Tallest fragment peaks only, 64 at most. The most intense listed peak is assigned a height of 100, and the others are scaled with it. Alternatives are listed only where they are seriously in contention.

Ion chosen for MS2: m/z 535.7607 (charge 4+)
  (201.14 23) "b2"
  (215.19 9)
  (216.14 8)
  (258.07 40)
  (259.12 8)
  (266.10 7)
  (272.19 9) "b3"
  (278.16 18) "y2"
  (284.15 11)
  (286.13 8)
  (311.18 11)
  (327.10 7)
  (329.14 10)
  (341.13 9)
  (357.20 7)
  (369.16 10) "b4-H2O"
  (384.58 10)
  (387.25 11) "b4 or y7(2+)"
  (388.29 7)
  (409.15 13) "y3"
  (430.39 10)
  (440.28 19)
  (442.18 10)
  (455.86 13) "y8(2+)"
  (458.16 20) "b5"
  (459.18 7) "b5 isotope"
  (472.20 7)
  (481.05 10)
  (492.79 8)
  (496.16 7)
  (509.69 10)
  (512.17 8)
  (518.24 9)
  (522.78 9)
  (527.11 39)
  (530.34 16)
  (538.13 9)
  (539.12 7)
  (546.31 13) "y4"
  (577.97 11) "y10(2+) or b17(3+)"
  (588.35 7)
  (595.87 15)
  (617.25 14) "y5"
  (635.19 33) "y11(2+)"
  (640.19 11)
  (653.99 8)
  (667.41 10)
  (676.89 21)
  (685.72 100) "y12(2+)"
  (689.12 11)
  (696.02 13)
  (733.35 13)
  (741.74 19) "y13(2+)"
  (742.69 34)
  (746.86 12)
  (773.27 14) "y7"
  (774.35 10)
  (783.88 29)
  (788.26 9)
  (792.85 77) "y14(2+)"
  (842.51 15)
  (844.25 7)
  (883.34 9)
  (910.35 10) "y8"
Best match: SIADAVTLTNDEHGVAHMMK
Assignment confidence: 99%
Other candidates: none found
Mods: none
Intensity explained: 42%
Cleavages seen: 13 of 19
Protein: Phosphatase YwpJ (ywpJ, P94592)
Residues: 263-282
Taxon: Bacillus subtilis
Neutral mass: 2139.014 Da
Residues whose order the peaks leave open: S1-I2, D4-A5, N10-E12, G14-V15, M19-K20

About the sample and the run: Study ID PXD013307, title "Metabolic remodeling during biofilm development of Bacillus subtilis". The sample originates from Bacillus subtilis subsp. subtilis NCIB 3610 = ATCC 6051 = DSM 10. The digesting enzyme was trypsin. The data were collected using HCD fragmentation. MS2 resolution: low (0.5 m/z tolerance).